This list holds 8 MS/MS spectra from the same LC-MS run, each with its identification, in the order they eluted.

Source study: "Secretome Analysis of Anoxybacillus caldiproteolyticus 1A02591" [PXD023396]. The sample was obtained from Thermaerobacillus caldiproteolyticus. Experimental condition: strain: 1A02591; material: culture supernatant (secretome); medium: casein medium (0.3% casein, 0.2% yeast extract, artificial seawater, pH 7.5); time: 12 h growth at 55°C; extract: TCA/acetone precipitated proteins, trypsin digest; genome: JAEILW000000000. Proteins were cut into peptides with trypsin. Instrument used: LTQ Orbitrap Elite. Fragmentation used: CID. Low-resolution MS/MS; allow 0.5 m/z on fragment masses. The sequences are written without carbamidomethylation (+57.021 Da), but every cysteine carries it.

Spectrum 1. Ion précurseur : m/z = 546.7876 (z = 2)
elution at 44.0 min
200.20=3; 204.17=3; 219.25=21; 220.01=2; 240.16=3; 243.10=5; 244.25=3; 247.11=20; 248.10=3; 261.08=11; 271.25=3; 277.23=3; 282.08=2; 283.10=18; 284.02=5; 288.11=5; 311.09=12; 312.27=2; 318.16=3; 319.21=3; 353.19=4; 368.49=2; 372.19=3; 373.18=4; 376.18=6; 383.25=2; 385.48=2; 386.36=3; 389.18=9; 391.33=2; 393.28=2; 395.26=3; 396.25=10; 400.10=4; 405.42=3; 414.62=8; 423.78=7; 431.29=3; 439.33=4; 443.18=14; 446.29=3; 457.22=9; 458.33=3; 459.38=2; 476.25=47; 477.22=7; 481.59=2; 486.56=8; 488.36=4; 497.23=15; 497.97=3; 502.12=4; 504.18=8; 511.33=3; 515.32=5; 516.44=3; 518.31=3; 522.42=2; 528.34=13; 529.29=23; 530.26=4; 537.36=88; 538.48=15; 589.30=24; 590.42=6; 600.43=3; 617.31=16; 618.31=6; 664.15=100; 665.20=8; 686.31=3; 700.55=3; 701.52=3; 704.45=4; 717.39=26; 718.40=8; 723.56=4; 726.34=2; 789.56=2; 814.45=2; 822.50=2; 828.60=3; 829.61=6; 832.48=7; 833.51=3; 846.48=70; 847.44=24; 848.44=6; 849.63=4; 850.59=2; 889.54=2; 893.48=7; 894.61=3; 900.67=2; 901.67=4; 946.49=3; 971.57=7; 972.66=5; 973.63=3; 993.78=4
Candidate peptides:
#1 VFEQLSQGGK (confidence 99%)
Peaks accounted for: [(537.36, "parent-H2O++"), (846.48, "y8"), (476.25, "y5"), (717.39, "y7"), (847.44, "y8 isotope"), (589.30, "y6"), (219.25, "a2"), (247.11, "b2"), (617.31, "b5"), (497.23, "y9++"), (261.08, "y3"), (389.18, "y4"), (504.18, "b4"), (718.40, "y7 isotope"), (832.48, "b7"), (477.22, "y5 isotope"), (618.31, "b5 isotope"), (376.18, "b3"), (590.42, "y6 isotope"), (243.10, "y3-H2O"), (833.51, "b7 isotope"), (372.19, "y4-NH3"), (204.17, "y2"), (686.31, "b6-H2O"), (946.49, "b9"), (814.45, "b7-H2O")]

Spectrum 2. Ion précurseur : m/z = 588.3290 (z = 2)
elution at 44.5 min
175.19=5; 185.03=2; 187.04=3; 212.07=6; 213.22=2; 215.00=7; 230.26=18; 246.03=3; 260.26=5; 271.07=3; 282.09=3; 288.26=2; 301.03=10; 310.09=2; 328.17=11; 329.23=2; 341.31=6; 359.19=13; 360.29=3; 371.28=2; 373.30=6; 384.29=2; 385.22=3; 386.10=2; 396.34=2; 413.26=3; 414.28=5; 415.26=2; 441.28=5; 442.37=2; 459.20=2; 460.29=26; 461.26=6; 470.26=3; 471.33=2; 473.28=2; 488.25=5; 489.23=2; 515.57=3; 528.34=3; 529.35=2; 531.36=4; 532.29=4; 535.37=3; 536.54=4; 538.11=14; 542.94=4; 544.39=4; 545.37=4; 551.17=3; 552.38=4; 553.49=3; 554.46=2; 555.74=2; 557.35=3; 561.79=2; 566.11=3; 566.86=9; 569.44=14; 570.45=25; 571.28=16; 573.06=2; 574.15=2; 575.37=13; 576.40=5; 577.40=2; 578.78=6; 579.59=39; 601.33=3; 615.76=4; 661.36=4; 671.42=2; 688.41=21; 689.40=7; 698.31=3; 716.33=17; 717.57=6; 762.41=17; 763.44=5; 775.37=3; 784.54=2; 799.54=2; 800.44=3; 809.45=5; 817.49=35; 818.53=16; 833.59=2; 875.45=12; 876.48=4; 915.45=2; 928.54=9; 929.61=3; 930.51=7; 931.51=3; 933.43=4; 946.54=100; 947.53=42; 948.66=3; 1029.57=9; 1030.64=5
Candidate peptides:
#1 TKEEIDTLVK (confidence 99%)
Peaks accounted for: [(946.54, "y8"), (947.53, "y8 isotope"), (579.59, "parent-H2O++"), (817.49, "y7"), (460.29, "y4"), (688.41, "y6"), (230.26, "b2"), (716.33, "b6"), (818.53, "y7 isotope"), (538.11, "y9++"), (359.19, "b3"), (575.37, "y5"), (1029.57, "b9"), (928.54, "y8-H2O"), (930.51, "b8"), (689.40, "y6 isotope"), (461.26, "y4 isotope"), (212.07, "b2-H2O"), (1030.64, "b9 isotope"), (576.40, "y5 isotope"), (488.25, "b4"), (360.29, "b3 isotope"), (601.33, "b5"), (929.61, "y8-H2O isotope"), (557.35, "y5-H2O"), (470.26, "b4-H2O"), (698.31, "b6-H2O"), (931.51, "b8 isotope"), (489.23, "b4 isotope"), (671.42, "y6-NH3")]

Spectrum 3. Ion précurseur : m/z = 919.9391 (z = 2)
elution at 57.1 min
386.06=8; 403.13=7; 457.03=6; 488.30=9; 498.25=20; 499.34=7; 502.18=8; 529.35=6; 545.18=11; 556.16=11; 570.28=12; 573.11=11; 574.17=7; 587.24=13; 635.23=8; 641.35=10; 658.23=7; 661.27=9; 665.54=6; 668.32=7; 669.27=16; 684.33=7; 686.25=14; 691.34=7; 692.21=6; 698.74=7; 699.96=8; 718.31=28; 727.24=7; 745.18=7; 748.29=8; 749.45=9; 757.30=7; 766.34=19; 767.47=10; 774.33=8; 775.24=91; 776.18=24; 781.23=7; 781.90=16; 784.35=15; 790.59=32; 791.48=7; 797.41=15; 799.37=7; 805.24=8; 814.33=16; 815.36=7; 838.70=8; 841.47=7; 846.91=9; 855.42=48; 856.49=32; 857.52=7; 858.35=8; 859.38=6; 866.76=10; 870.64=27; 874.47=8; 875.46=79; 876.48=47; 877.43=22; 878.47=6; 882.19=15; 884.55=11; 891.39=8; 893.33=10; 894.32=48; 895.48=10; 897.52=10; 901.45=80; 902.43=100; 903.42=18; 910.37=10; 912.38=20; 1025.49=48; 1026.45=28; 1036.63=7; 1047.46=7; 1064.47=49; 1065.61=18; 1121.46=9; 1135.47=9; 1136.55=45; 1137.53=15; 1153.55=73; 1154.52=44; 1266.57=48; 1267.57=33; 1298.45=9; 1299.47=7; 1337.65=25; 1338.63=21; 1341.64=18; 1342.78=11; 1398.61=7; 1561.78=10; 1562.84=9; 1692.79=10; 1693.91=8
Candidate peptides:
#1 VCNQAIQIHGGYGYMK (confidence 99%)
Peaks accounted for: [(775.24, "y7"), (1153.55, "y10"), (1064.47, "b9"), (1266.57, "y11"), (1025.49, "y9"), (1136.55, "y10-NH3"), (1154.52, "y10 isotope"), (1267.57, "y11 isotope"), (790.59, "y14++"), (1026.45, "y9 isotope"), (718.31, "y6"), (870.64, "y15++"), (1337.65, "y12"), (776.18, "y7 isotope"), (1338.63, "y12 isotope"), (912.38, "y8"), (498.25, "y4"), (1065.61, "b9 isotope"), (1341.64, "b12"), (669.27, "b6-NH3"), (814.33, "b7"), (797.41, "b7-NH3"), (1137.53, "y10-NH3 isotope"), (686.25, "b6"), (1342.78, "b12 isotope"), (556.16, "b5-NH3"), (573.11, "b5"), (545.18, "a5"), (1561.78, "b14"), (1692.79, "b15"), (1135.47, "y10-H2O"), (1562.84, "b14 isotope"), (1121.46, "b10"), (846.91, "b15++"), (661.27, "y5"), (502.18, "b4"), (699.96, "b13++"), (1693.91, "b15 isotope"), (1398.61, "b13"), (499.34, "y4 isotope"), (658.23, "a6"), (1047.46, "b9-NH3"), (815.36, "b7 isotope"), (757.30, "y7-H2O"), (668.32, "b6-H2O")]

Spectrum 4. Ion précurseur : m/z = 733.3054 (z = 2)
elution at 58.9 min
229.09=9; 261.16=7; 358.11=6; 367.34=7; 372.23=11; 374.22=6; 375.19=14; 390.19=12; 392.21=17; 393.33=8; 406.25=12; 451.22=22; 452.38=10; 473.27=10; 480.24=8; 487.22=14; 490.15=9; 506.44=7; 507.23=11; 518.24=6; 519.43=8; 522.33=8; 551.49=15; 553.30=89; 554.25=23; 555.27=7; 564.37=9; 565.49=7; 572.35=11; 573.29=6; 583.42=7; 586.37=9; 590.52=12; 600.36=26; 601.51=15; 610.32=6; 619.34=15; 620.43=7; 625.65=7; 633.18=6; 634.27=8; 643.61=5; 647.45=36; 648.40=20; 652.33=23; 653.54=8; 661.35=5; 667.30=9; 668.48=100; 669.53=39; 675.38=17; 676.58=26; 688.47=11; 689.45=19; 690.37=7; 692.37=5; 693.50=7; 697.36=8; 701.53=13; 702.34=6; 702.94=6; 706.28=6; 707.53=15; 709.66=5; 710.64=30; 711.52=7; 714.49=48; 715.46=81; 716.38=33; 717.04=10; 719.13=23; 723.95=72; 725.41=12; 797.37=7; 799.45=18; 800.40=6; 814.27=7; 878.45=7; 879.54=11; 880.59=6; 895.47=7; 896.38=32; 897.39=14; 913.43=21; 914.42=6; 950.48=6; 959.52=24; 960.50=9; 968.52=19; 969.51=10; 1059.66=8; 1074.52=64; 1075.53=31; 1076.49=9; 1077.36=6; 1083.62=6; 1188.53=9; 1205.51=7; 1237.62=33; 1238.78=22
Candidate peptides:
#1 NNYDCFVYENK (confidence 99%)
Peaks accounted for: [(553.30, "y4"), (723.95, "parent-H2O++"), (1074.52, "y8"), (1237.62, "y9"), (896.38, "b7-NH3"), (1075.53, "y8 isotope"), (676.58, "y10++"), (959.52, "y7"), (554.25, "y4 isotope"), (652.33, "y5"), (1238.78, "y9 isotope"), (913.43, "b7"), (799.45, "y6"), (392.21, "b3"), (619.34, "y9++"), (897.39, "b7-NH3 isotope"), (375.19, "b3-NH3"), (390.19, "y3"), (507.23, "b4"), (372.23, "y3-H2O"), (490.15, "b4-NH3"), (229.09, "b2"), (667.30, "b5"), (1188.53, "b9-NH3"), (960.50, "y7 isotope"), (480.24, "y7++"), (261.16, "y2"), (797.37, "b6-NH3"), (895.47, "b7-H2O"), (814.27, "b6"), (1205.51, "b9"), (800.40, "y6 isotope"), (914.42, "b7 isotope"), (374.22, "b3-H2O")]

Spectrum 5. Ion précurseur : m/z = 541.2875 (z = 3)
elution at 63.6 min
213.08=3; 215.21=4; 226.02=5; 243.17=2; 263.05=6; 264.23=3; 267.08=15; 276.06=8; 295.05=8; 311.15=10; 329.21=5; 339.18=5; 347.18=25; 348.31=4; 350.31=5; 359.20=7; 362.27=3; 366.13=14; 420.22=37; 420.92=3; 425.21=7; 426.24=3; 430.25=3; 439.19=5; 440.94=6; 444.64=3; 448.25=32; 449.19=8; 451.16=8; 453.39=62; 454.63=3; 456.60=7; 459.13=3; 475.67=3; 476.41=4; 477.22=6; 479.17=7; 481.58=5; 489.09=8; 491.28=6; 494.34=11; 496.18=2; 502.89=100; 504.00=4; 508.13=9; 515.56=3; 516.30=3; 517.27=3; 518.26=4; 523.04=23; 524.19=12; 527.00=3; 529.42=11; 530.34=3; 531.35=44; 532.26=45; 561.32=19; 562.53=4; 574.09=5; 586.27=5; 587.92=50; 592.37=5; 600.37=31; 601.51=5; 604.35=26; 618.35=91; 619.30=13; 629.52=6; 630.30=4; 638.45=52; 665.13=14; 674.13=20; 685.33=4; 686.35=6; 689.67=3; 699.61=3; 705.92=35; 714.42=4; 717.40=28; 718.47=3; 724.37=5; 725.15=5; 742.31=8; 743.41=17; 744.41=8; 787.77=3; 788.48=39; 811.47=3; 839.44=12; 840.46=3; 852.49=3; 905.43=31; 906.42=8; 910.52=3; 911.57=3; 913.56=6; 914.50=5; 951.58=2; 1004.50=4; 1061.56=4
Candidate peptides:
#1 RPSMNVGYVGLTATR (confidence 99%)
Peaks accounted for: [(502.89, "b9++"), (618.35, "y6"), (453.39, "b8++"), (638.45, "b12++"), (587.92, "b11++"), (531.35, "b10++"), (448.25, "y4"), (600.37, "y6-H2O"), (905.43, "b8"), (717.40, "y7"), (347.18, "y3"), (674.13, "b13++"), (561.32, "y5"), (619.30, "y6 isotope"), (276.06, "y2"), (906.42, "b8 isotope"), (449.19, "y4 isotope"), (742.31, "b7"), (359.20, "y7++"), (601.51, "y6-H2O isotope"), (586.27, "b5"), (329.21, "y3-H2O"), (1061.56, "b10"), (685.33, "b6"), (1004.50, "b9"), (430.25, "y4-H2O"), (718.47, "y7 isotope")]

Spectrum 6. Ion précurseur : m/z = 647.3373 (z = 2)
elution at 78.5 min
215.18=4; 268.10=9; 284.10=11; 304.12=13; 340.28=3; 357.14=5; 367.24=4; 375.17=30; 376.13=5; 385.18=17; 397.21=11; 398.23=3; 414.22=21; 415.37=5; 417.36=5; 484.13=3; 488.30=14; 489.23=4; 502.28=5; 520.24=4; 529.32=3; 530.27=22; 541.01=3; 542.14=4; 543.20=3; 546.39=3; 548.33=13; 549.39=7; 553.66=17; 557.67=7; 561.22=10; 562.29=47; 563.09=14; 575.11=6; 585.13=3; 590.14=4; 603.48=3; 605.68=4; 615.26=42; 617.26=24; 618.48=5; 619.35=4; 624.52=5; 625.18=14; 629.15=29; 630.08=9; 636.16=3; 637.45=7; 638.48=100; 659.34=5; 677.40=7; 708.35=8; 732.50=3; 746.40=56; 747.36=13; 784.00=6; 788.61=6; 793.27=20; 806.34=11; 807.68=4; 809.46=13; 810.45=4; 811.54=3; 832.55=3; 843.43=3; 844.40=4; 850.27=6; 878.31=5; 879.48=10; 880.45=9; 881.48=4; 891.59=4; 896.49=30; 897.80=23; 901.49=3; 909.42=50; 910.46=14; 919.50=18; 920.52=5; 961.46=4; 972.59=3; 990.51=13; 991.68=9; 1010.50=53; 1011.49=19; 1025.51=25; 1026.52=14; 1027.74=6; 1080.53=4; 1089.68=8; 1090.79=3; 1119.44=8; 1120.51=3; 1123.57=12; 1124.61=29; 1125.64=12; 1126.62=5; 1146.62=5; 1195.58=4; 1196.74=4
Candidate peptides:
#1 GILTYEEIAER (confidence 99%)
Peaks accounted for: [(638.48, "parent-H2O++"), (746.40, "y6"), (1010.50, "y8"), (909.42, "y7"), (562.29, "y9++"), (375.17, "y3"), (617.26, "y5"), (530.27, "b5-H2O"), (1011.49, "y8 isotope"), (919.50, "b8"), (385.18, "b4"), (488.30, "y4"), (910.46, "y7 isotope"), (304.12, "y2"), (990.51, "b9"), (747.36, "y6 isotope"), (548.33, "b5"), (1123.57, "y9"), (284.10, "b3"), (806.34, "b7"), (991.68, "b9 isotope"), (1119.44, "b10"), (677.40, "b6"), (920.52, "b8 isotope"), (659.34, "b6-H2O"), (376.13, "y3 isotope"), (367.24, "b4-H2O"), (489.23, "y4 isotope"), (901.49, "b8-H2O"), (1120.51, "b10 isotope"), (972.59, "b9-H2O")]

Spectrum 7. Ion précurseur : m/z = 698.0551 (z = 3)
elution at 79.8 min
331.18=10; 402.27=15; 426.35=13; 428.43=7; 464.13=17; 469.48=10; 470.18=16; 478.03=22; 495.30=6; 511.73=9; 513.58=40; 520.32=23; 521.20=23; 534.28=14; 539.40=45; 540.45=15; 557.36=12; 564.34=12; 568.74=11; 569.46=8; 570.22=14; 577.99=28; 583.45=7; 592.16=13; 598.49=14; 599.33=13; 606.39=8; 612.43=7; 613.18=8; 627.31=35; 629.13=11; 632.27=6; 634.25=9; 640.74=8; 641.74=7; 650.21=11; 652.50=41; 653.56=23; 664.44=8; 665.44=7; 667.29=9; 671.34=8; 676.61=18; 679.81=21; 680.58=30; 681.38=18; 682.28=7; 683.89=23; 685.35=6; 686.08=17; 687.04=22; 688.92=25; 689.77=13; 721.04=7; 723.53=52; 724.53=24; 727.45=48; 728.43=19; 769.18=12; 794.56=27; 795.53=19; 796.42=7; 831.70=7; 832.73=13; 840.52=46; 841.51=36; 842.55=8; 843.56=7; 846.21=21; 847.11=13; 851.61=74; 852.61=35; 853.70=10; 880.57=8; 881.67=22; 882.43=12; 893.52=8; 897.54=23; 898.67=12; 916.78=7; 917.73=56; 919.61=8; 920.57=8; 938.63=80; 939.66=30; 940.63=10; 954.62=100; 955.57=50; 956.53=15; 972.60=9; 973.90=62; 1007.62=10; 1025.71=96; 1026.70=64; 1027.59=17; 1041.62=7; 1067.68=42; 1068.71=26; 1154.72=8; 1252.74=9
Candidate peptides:
#1 AAREEGILGGISSGAAIHAALK (confidence 99%)
Peaks accounted for: [(954.62, "b10"), (1025.71, "y11"), (938.63, "y10"), (851.61, "y9"), (1026.70, "y11 isotope"), (973.90, "b21++"), (723.53, "y7"), (955.57, "b10 isotope"), (727.45, "b7"), (840.52, "b8"), (539.40, "y5"), (1067.68, "b11"), (652.50, "y6"), (513.58, "y11++"), (852.61, "y9 isotope"), (627.31, "y14++"), (939.66, "y10 isotope"), (577.99, "b12++"), (794.56, "y8"), (1068.71, "b11 isotope"), (724.53, "y7 isotope"), (897.54, "b9 or y19++"), (881.67, "b19++"), (478.03, "b10++"), (846.21, "b18++"), (728.43, "b7 isotope"), (676.61, "b15-H2O++"), (540.45, "y5 isotope"), (402.27, "y4"), (534.28, "b11++"), (598.49, "y13++"), (426.35, "y9++"), (557.36, "b5"), (650.21, "b14++"), (331.18, "y3"), (1252.74, "y14"), (920.57, "y10-H2O"), (880.57, "b9-NH3"), (1154.72, "b12"), (612.43, "b13-H2O++"), (721.04, "b16++"), (428.43, "b4"), (685.35, "b15++")]

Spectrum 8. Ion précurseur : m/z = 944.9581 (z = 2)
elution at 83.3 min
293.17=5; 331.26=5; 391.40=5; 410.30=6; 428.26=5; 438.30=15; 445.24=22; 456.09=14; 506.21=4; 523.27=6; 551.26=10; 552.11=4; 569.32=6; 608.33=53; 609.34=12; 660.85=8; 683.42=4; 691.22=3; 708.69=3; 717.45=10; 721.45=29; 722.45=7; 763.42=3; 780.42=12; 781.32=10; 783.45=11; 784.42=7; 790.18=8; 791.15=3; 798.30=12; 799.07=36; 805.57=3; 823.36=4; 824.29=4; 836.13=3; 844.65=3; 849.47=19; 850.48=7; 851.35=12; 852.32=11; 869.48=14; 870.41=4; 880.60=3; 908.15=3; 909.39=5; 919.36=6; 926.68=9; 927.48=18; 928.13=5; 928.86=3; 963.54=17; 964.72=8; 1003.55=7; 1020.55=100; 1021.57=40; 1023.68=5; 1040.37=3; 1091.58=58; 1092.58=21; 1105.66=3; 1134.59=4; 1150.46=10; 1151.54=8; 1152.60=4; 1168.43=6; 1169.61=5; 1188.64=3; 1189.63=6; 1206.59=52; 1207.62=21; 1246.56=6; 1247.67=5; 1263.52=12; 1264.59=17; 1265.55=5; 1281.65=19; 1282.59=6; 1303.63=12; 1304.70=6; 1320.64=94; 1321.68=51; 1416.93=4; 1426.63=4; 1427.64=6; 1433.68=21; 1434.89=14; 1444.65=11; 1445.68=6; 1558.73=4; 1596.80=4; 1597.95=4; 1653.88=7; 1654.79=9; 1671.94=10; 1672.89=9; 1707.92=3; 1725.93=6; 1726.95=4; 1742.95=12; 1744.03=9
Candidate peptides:
#1 EYYINDAGNQIYNLAK (confidence 99%)
Peaks accounted for: [(1020.55, "y9"), (1320.64, "y12"), (1091.58, "y10"), (608.33, "y5"), (1206.59, "y11"), (1321.68, "y12 isotope"), (1021.57, "y9 isotope"), (799.07, "y14++"), (721.45, "y6"), (445.24, "y4"), (1207.62, "y11 isotope"), (1433.68, "y13"), (1092.58, "y10 isotope"), (849.47, "y7"), (1281.65, "b11"), (1264.59, "b11-NH3"), (963.54, "y8"), (438.30, "b3-H2O"), (456.09, "b3"), (869.48, "b7"), (780.42, "b6-H2O"), (1263.52, "b11-H2O"), (798.30, "b6"), (851.35, "b7-H2O"), (609.34, "y5 isotope"), (1303.63, "y12-NH3"), (1444.65, "b12"), (1150.46, "b10-H2O"), (717.45, "y13++"), (551.26, "b4-H2O"), (1654.79, "b14-NH3"), (1151.54, "b10-H2O isotope"), (660.85, "y12++"), (964.72, "y8 isotope"), (722.45, "y6 isotope"), (1003.55, "y9-NH3"), (1653.88, "b14-H2O"), (850.48, "y7 isotope"), (1168.43, "b10"), (1189.63, "y11-NH3"), (1282.59, "b11 isotope"), (1304.70, "y12-NH3 isotope"), (569.32, "b4"), (1445.68, "b12 isotope"), (1427.64, "b12-NH3"), (909.39, "b8-NH3"), (1265.55, "b11-NH3 isotope"), (331.26, "y3"), (293.17, "b2"), (1169.61, "b10 isotope"), (552.11, "b4-H2O isotope"), (1596.80, "y14"), (1597.95, "y14 isotope"), (870.41, "b7 isotope"), (1426.63, "b12-H2O"), (683.42, "b5"), (1558.73, "b13"), (1188.64, "y11-H2O"), (1040.37, "b9"), (880.60, "y15++")]